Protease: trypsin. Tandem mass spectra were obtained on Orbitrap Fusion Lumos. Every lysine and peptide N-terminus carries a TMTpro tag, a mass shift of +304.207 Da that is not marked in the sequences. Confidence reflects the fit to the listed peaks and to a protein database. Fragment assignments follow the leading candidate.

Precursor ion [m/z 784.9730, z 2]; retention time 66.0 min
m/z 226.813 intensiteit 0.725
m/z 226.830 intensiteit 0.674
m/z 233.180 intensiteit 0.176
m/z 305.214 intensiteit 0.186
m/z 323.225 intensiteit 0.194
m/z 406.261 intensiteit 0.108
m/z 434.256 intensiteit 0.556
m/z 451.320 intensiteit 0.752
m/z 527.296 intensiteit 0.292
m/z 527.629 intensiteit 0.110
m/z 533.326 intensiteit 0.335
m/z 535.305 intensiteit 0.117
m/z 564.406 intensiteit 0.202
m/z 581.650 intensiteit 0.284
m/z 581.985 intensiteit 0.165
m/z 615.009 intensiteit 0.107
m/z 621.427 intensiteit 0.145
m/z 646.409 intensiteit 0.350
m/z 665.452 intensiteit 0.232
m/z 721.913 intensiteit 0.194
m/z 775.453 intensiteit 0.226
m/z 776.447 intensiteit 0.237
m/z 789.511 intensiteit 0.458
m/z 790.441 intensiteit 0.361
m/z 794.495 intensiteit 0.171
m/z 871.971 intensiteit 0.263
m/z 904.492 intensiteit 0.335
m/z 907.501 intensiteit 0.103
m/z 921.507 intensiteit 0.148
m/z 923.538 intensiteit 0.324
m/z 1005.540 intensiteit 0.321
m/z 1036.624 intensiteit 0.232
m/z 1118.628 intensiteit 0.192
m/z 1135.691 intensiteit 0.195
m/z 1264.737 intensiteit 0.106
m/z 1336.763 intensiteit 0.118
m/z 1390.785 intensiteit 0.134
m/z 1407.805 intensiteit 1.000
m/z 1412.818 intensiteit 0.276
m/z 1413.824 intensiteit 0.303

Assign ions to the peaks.
tag ion = 305.21 | a1 = 406.26 | b1 = 434.26 | y1 = 451.32 | b2 = 533.33 | y2 = 564.41 | b3 = 646.41 | y3 = 665.45 | b4 = 775.45 | y4 = 794.50 | b5 = 904.49 | y5 = 923.54 | b6 = 1005.54 | y6 = 1036.62 | b7 = 1118.63 | y7 = 1135.69

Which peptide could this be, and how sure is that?
EVIEETLK - 0.99